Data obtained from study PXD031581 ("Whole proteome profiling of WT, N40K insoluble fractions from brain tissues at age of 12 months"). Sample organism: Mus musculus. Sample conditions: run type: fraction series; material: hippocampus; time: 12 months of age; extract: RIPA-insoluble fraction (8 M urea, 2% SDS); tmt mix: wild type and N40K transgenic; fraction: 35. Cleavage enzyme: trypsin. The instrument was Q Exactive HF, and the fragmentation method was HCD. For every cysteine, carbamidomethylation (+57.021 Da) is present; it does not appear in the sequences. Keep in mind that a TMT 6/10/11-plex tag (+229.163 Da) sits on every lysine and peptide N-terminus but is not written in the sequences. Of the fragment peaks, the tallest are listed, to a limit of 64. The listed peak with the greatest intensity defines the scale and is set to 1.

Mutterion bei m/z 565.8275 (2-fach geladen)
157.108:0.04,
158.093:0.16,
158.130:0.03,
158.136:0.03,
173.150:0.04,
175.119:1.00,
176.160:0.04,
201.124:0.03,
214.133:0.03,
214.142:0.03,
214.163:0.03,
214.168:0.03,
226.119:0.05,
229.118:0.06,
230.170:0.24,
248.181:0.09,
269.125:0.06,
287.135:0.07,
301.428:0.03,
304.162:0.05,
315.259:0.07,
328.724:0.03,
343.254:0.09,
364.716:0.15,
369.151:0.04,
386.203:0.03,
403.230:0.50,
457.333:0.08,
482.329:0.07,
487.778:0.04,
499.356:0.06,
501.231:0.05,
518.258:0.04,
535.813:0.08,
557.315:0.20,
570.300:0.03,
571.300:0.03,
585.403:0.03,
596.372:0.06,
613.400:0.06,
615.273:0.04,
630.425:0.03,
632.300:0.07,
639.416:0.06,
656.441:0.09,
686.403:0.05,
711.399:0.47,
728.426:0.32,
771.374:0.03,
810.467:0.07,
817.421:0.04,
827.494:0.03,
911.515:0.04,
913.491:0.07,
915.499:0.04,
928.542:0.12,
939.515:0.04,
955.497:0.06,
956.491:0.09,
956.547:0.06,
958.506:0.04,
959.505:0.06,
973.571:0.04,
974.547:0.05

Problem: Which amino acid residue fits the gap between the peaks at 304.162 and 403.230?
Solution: That is a gap of 99.068, so it matches valine (V) (residue mass 99.068).

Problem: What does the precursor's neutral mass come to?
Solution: That works out to 1129.640 Da: (m/z − 1.00728) × 2.

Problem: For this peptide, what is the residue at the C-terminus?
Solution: R (arginine).

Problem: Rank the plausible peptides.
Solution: LRNDVER
Confidence in the match: confident

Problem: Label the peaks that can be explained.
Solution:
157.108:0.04 y1-H2O,
158.093:0.16 y1-NH3,
158.130:0.03 ?,
158.136:0.03 ?,
173.150:0.04 ?,
175.119:1.00 y1,
176.160:0.04 ?,
201.124:0.03 internal-VE-CO,
214.133:0.03 ?,
214.142:0.03 ?,
214.163:0.03 ?,
214.168:0.03 ?,
226.119:0.05 ?,
229.118:0.06 internal-VE,
230.170:0.24 cleaved tag,
248.181:0.09 ?,
269.125:0.06 ?,
287.135:0.07 y2-NH3,
301.428:0.03 ?,
304.162:0.05 y2,
315.259:0.07 a1,
328.724:0.03 ?,
343.254:0.09 b1,
364.716:0.15 b4^2,
369.151:0.04 ?,
386.203:0.03 y3-NH3,
403.230:0.50 y3,
457.333:0.08 ?,
482.329:0.07 b2-NH3,
487.778:0.04 ?,
499.356:0.06 b2,
501.231:0.05 y4-NH3,
518.258:0.04 y4,
535.813:0.08 ?,
557.315:0.20 precursor-NH3^2,
570.300:0.03 ?,
571.300:0.03 ?,
585.403:0.03 a3,
596.372:0.06 b3-NH3,
613.400:0.06 b3,
615.273:0.04 y5-NH3,
630.425:0.03 ?,
632.300:0.07 y5,
639.416:0.06 ?,
656.441:0.09 ?,
686.403:0.05 ?,
711.399:0.47 b4-NH3,
728.426:0.32 b4,
771.374:0.03 y6-NH3,
810.467:0.07 b5-NH3,
817.421:0.04 ?,
827.494:0.03 b5,
911.515:0.04 ?,
913.491:0.07 ?,
915.499:0.04 ?,
928.542:0.12 ?,
939.515:0.04 b6-NH3,
955.497:0.06 ?,
956.491:0.09 ?,
956.547:0.06 ?,
958.506:0.04 ?,
959.505:0.06 ?,
973.571:0.04 ?,
974.547:0.05 ?

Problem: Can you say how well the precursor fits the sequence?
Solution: From the calculated m/z, 565.8276, an error of -0.2 ppm follows.

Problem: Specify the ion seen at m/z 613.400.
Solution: The ion b3 accounts for m/z 613.400: the first 3 residues (LRN), charge 1+.